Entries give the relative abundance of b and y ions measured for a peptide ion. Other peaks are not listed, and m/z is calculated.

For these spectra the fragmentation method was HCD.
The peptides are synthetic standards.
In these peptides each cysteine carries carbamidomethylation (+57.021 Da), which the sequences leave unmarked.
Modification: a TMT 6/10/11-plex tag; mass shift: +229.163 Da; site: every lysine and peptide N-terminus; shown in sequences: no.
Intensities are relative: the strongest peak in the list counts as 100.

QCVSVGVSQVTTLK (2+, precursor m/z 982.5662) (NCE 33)
358.229 57 b1
376.276 100 y1
489.360 35 y2
518.259 57 b2
590.407 37 y3
617.328 53 b3
691.455 49 y4
704.360 57 b4
790.524 20 y5
803.428 46 b5
860.450 38 b6
918.582 9 y6
959.518 39 b7
1005.614 39 y7
1046.550 10 b8
1104.683 8 y8
1161.704 42 y9
1174.609 13 b9
1260.772 9 y10
1273.677 13 b10
1347.804 21 y11
1374.725 5 b11
1446.873 5 y12
1475.773 4 b12
1588.857 5 b13
1606.904 7 y13

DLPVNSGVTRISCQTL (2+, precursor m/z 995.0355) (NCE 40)
132.102 1 y1
233.150 1 y2
345.197 100 b1
458.281 22 b2
521.239 1 y4
555.334 7 b3
654.402 7 b4
768.445 4 b5
855.477 1 b6
877.456 1 y7
912.499 5 b7
1011.567 2 b8
1134.594 2 y10
1221.626 2 y11
1335.669 3 y12
1434.737 2 y13
1531.790 7 y14
1644.874 4 y15

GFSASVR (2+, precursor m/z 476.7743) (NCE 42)
175.119 100 y1
274.187 6 y2
287.192 13 b1
361.219 4 y3
432.257 4 y4
434.260 14 b2
519.289 9 y5
521.292 29 b3
592.329 45 b4
666.357 5 y6
679.361 49 b5

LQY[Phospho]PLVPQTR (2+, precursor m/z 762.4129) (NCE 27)
175.119 9 y1
276.167 6 y2
343.254 21 b1
471.313 9 b2
501.278 100 y4
591.289 1 y9 2+
600.346 4 y5
713.430 39 y6
714.343 12 b3
810.483 11 y7
924.479 4 b5
1023.548 60 b6
1053.513 4 y8
1181.571 3 y9
1248.659 2 b8
1349.707 1 b9

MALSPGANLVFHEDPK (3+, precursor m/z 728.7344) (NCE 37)
361.211 5 b1
376.276 9 y1
427.732 13 y5 2+
432.248 8 b2
473.328 100 y2
501.266 4 y6 2+
545.332 15 b3
550.801 1 y7 2+
588.355 10 y3
632.364 36 b4
717.398 12 y4
734.403 1 b12 2+
776.920 2 y12 2+
786.438 8 b6
798.924 1 b13 2+
854.457 8 y5
856.437 3 b14 2+
857.475 11 b7
971.518 20 b8
1001.525 7 y6
1084.602 7 b9
1100.594 2 y7
1183.671 5 b10
1330.739 3 b11

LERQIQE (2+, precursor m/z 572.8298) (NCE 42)
148.060 26 y1
276.119 31 y2
343.254 59 b1
378.732 87 b4 2+
389.203 8 y3
435.274 31 b5 2+
472.297 100 b2
499.303 56 b6 2+
628.398 97 b3
673.363 62 y5
802.405 31 y6
869.541 10 b5

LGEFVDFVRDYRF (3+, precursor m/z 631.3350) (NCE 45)
166.086 6 y1
322.187 4 y2
343.254 19 b1
400.276 21 b2
428.227 28 y6 2+
485.251 72 y3
501.761 13 y7 2+
529.318 100 b3
600.278 7 y4
608.809 3 y9 2+
646.864 3 b9 2+
676.387 44 b4
682.343 2 y10 2+
704.377 9 b10 2+
775.455 6 b5
785.909 2 b11 2+
855.447 2 y6
890.482 33 b6
1037.551 3 b7

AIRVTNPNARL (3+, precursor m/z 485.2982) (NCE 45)
132.102 8 y1
285.672 5 y5 2+
285.700 43 b3 2+
288.203 9 y2
301.207 92 b1
359.240 19 y3
385.758 14 b5 2+
414.291 67 b2
442.779 100 b6 2+
473.283 22 y4
491.306 16 b7 2+
520.802 2 y9 2+
548.327 35 b8 2+
570.336 63 y5
583.846 16 b9 2+
684.379 14 y6
770.509 5 b5
785.426 14 y7

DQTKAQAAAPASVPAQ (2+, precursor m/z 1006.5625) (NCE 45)
147.076 100 y1
218.114 92 y2
315.166 51 y3
345.197 42 b1
414.235 2 y4
473.256 15 b2
574.303 11 b3
636.869 55 b8 2+
672.388 21 b9 2+
720.914 1 b10 2+
756.433 2 b11 2+
931.561 14 b4
1002.598 12 b5
1130.657 19 b6
1201.694 12 b7
1272.731 7 b8
1343.768 2 b9

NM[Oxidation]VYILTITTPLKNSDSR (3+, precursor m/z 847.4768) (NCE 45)
175.119 21 y1
262.151 100 y2
344.213 45 b1
377.178 4 y3
464.210 4 y4
491.249 23 b2
573.327 7 y8 2+
578.253 5 y5
590.317 29 b3
623.851 1 y9 2+
674.375 6 y10 2+
730.917 2 y11 2+
753.380 30 b4
781.441 2 y12 2+
866.464 14 b5
935.511 3 y6
979.548 3 b6
1048.595 3 y7
1080.596 1 b7
1145.648 21 y8
1246.695 4 y9
1347.743 10 y10
1460.827 3 y11
1561.875 3 y12
1674.959 2 y13